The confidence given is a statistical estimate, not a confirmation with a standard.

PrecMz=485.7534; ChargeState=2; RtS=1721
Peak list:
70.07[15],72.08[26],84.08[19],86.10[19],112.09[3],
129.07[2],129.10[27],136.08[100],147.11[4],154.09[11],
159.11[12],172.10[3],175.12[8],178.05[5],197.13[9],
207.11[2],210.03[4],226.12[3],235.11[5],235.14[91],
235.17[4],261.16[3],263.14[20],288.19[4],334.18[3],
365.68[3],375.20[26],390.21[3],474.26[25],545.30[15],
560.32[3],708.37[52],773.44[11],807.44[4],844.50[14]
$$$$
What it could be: {"YVYAVGGNK": "99%"}
Precursor mass error: +0.3 ppm
Intensity explained: 76%
Cleavages seen: 7 of 8
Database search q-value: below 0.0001
Protein match: Xylose transport system permease protein XylH (RAM_13130, A0A9R0NV01)
Protein positions: 355-363
Species: Amycolatopsis mediterranei
Neutral mass: 969.492 Da
Annotated peaks:
ion	m/z
Imm-V	72.08
Imm-K-17	84.08
y1-18	129.10
Imm-Y	136.08
y1	147.11
YA-28 internal	207.11
YA internal	235.11
a2	235.14
y2	261.16
b2	263.14
VYA internal	334.18
y4	375.20
y5	474.26
y6	545.30
y7	708.37
y8	807.44

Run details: Derived from Amycolatopsis mediterranei S699. Conditions of this sample: material: cells. Protein cleavage by trypsin. Note that the instrument was Q Exactive.